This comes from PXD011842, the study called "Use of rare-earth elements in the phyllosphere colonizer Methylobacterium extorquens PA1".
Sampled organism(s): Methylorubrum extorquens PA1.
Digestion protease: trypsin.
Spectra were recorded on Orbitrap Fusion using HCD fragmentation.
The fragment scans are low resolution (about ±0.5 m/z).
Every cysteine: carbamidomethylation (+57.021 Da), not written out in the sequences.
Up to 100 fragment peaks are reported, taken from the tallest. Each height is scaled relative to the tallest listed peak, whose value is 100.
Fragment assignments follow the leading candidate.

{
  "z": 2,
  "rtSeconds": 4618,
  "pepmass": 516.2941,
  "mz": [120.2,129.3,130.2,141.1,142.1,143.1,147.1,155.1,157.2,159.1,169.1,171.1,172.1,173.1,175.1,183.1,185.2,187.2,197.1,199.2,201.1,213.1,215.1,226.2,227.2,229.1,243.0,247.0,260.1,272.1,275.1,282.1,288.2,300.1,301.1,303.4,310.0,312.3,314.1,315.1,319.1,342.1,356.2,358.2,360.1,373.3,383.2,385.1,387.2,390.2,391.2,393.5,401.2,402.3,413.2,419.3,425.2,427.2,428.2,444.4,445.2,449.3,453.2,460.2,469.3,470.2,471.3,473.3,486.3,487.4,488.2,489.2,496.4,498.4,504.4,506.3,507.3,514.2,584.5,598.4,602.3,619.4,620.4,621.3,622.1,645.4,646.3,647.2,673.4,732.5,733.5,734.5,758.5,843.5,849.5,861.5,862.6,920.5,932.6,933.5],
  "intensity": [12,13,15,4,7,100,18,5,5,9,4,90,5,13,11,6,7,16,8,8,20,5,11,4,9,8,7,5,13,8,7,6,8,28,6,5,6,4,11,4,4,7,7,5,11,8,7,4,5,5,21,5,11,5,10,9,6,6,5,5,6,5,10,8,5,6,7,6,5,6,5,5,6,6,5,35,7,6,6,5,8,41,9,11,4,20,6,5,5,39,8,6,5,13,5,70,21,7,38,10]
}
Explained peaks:
147.1	y1
260.1	y2
391.2	y3
506.3	y4
619.4	y5
732.5	y6
861.5	y7
932.6	y8
171.1	b2
300.1	b3
413.2	b4
129.3	y1-H2O
130.2	y1-NH3
373.3	y3-H2O
843.5	y7-H2O
282.1	b3-H2O
143.1	a2
272.1	a3
620.4	y5 isotope
733.5	y6 isotope
862.6	y7 isotope
933.5	y8 isotope
Putative IDs: {"VAELLDMLK": "99%"}
PTMs: none | Mass error: +0.4 ppm | Intensity explained: 53% | Backbone bonds with an ion: 8 of 8 | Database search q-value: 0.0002 | Precursor neutral mass: 1030.574 Da